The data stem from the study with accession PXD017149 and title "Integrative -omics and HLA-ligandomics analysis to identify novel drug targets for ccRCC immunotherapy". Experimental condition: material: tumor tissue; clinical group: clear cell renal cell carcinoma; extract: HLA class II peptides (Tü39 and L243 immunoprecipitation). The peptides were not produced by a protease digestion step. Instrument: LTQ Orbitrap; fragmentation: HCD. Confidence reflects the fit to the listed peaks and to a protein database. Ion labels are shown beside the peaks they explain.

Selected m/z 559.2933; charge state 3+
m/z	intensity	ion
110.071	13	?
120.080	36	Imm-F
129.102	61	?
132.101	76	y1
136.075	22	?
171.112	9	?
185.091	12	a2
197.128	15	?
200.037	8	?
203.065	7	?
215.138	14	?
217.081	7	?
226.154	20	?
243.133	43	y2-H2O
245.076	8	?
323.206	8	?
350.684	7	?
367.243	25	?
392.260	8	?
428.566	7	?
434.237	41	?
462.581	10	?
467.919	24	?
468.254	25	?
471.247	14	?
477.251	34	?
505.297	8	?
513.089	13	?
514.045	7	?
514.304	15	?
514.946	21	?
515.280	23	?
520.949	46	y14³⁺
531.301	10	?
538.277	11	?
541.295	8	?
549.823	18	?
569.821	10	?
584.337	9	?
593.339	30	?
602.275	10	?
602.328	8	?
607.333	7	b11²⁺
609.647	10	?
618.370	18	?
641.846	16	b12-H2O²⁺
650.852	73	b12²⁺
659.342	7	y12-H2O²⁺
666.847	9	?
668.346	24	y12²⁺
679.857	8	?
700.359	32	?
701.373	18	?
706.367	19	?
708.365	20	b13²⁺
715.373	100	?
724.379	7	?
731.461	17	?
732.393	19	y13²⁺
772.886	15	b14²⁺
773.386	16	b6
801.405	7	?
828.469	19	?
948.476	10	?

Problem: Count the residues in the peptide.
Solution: Residue count: 15.

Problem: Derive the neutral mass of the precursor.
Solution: The neutral mass is 1674.858 Da, from (m/z − 1.00728) × 3.

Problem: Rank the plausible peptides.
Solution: DPKFREAVKAASDEL
Assignment confidence: 99%